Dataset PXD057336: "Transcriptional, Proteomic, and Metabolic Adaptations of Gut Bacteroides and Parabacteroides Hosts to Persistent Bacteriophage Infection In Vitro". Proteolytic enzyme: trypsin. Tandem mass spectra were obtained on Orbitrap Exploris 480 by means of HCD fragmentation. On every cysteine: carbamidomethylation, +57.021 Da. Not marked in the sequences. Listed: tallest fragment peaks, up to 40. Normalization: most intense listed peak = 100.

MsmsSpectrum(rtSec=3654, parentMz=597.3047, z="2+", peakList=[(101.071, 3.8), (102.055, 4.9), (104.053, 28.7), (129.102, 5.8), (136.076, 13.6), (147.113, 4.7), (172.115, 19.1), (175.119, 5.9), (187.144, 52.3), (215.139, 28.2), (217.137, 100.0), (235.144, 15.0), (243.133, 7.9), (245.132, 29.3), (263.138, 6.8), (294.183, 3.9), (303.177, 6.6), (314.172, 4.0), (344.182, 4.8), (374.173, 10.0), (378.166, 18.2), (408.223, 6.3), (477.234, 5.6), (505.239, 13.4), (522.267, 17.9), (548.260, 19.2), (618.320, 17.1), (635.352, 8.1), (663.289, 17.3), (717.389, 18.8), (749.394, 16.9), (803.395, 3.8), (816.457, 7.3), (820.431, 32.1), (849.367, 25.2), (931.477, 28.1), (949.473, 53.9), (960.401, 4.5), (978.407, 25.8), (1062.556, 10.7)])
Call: MLEANINNFK (99%)
PTMs: none
Elemental formula: C52H84N14O16S
Explained intensity: 57%
Bond coverage: 9 of 9
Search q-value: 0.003
Observed mass: 1192.595 Da
Explained peaks: 102.055 is imm E, 104.053 is imm M, 129.102 is y1-H2O, 147.113 is y1, 215.139 is internal LE-CO, 217.137 is a2, 243.133 is internal LE, 245.132 is b2, 294.183 is y2, 314.172 is internal LEA, 374.173 is b3, 408.223 is y3, 505.239 is y4-NH3, 522.267 is y4, 618.320 is y5-NH3, 635.352 is y5, 749.394 is y6, 820.431 is y7, 949.473 is y8, 1062.556 is y9
Another precursor seems to contribute: VYDVVISDGAR, charge 2, m/z 597.31; its peaks: 175.119 is y1, 263.138 is b2, 303.177 is y3, 378.166 is b3, 477.234 is b4, 717.389 is y7, 816.457 is y8, 931.477 is y9